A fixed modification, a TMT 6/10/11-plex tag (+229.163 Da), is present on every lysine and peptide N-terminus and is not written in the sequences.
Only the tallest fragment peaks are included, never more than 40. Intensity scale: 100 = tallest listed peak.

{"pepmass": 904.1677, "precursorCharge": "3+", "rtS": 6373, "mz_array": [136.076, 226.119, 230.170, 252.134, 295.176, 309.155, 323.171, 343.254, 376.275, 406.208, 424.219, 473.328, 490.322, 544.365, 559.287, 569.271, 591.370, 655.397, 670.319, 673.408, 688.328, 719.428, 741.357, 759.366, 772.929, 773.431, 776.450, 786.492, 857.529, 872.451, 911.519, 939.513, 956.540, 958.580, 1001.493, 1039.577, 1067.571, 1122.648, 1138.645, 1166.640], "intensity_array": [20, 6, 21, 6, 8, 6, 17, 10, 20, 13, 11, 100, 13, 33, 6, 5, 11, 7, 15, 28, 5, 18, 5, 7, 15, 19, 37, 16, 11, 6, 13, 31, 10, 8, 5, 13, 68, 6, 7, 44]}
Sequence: LFTQGYQVPPGATYTAIEAPK [0.99]
Modified residues: only the fixed ones
Elemental formula: C121[13C]8H198N26[15N]2O35
Monoisotopic mass: 2709.4783 Da
Share of listed intensity explained: 86%
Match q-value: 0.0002
From protein: Complex I-49kD (ND-49, Q9V4E0)
Protein positions: 389-409
Protein's organism: Drosophila melanogaster
Precursor neutral mass: 2709.481 Da
Annotation: 376.275 [y1 +K], 473.328 [y2 +P], 544.365 [y3 +A], 673.408 [y4 +E], 786.492 [y5 +I], 857.529 [y6 +A], 958.580 [y7 +T], 772.929 [y13++], 343.254 [b1 +L], 490.322 [b2 +F], 591.370 [b3 +T], 719.428 [b4 +Q], 776.450 [b5 +G], 939.513 [b6 +Y], 1067.571 [b7 +Q], 1166.640 [b8 +V], 655.397 [y4-H2O], 911.519 [a6], 1039.577 [a7], 1138.645 [a8], 226.119 [internal-PGA], 252.134 [internal-PPG], 323.171 [internal-PPGA], 424.219 [internal-PPGAT], 136.076 [imm. Y], 230.170 [cleaved tag], 773.431 [y13++ M+1]

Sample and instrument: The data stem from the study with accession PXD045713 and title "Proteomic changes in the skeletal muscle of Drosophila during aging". In terms of species, the sample is from Drosophila melanogaster. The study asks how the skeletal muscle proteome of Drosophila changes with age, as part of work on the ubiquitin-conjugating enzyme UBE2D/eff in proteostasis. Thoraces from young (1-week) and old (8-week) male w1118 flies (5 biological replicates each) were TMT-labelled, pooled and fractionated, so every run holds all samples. Protease for the digest: trypsin. Instrument: Orbitrap Fusion, HCD.